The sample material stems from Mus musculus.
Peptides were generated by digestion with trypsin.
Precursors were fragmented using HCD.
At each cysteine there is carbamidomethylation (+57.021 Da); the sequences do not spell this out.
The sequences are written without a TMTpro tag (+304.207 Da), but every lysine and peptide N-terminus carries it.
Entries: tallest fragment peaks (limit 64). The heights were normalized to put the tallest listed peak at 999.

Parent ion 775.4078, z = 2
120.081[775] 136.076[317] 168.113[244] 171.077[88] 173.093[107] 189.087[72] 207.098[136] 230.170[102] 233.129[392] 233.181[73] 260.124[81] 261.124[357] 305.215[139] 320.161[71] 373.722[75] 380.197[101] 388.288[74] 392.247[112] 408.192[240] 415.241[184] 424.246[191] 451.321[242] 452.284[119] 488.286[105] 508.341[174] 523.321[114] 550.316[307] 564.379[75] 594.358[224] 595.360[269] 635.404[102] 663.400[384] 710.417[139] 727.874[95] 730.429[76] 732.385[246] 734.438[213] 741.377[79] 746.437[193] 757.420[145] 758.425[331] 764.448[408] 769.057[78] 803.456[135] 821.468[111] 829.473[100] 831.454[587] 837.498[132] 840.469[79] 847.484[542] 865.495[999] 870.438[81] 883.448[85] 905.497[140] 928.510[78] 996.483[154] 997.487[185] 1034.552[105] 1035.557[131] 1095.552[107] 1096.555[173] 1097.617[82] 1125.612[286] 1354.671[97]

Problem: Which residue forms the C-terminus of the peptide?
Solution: Serine (S)

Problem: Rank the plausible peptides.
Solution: STGLTTPYFATS (very high)

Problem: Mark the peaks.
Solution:
120.081 imm F
136.076 imm Y
189.087 y2-H2O
207.098 y2
260.124 y3-H2O
305.215 whole tag
320.161 int(FAT)
392.247 b1
408.192 int(PYF)
550.316 b3
635.404 a4
663.400 b4
746.437 b5-H2O
764.448 b5
837.498 a6
847.484 b6-H2O
865.495 b6
1097.617 a8
1125.612 b8

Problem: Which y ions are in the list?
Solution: y2.

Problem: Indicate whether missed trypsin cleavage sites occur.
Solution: Count: 0.

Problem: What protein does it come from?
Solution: Ral GTPase-activating protein subunit alpha-1 (Ralgapa1, Q6GYP7), residues 1862 to 1873.

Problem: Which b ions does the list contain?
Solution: b1, b3, b4, b5, b6 and b8.